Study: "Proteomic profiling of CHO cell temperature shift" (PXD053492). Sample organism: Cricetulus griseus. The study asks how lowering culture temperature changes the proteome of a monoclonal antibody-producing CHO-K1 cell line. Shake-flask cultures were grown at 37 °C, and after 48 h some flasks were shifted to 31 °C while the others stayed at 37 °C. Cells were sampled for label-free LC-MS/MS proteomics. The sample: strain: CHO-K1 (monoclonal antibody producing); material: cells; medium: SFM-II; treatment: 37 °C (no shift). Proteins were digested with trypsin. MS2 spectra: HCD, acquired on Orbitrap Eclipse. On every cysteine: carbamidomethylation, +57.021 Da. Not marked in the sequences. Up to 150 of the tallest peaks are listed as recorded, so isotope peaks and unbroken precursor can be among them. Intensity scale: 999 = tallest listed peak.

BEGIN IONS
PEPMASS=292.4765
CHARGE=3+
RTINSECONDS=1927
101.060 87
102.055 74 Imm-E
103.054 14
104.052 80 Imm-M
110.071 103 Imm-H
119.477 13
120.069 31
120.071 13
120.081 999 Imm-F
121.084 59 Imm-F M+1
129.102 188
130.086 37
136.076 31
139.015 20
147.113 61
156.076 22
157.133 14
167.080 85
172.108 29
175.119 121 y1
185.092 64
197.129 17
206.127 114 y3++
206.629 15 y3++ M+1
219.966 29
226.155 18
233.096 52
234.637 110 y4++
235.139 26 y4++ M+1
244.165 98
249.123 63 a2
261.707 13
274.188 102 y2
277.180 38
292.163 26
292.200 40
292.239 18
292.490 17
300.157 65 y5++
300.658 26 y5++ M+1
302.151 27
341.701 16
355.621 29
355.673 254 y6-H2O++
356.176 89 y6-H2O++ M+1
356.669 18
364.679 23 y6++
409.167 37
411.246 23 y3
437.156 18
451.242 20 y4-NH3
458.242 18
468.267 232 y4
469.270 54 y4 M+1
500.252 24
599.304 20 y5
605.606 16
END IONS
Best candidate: FEMGHVR (confident)
Calculated monoisotopic mass: 874.4120 Da
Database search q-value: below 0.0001
Precursor neutral mass: 874.408 Da